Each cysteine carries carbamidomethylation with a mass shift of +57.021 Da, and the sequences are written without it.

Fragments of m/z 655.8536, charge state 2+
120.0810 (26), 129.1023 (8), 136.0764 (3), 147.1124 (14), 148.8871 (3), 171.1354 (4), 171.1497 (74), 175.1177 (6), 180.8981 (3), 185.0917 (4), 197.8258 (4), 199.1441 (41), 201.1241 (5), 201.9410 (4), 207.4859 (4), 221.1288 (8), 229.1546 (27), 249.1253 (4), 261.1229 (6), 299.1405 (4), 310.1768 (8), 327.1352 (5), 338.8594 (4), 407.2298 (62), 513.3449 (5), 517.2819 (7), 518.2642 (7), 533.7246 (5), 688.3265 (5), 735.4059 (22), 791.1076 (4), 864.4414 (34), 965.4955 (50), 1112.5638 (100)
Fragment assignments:
* 147.11 = y1
* 310.18 = y2
* 407.23 = y3
* 735.41 = y6
* 864.44 = y7
* 965.50 = y8
* 1112.56 = y9
* 199.14 = b2
* 129.10 = y1-H2O
* 518.26 = y4-NH3
* 171.15 = a2
* 201.12 = internal TV
* 221.13 = internal FT-CO
* 249.13 = internal FT
* 261.12 = internal PY
* 120.08 = imm(F)
* 136.08 = imm(Y)
Match: VVFTETVQPYK (prob. 99%)
Molecular formula: C62H95N13O18
Precursor mass error: +0.6 ppm
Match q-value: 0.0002
Protein: RING-type E3 ubiquitin transferase (LOC113492038, A0A7E5VA05)
Residues the ladder does not order: T6-Q8

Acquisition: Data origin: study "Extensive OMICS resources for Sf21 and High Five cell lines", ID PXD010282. Species in the dataset: Spodoptera frugiperda and Trichoplusia ni. Recorded for this sample: strain: High Five; material: cells; extract: tryptic peptides, high pH reversed-phase prefractionated; method: MaxQuant Andromeda peak list, HCD FTMS. The digestion used trypsin. Fragment m/z values are singly charged equivalents where a charge could be assigned, and as recorded otherwise.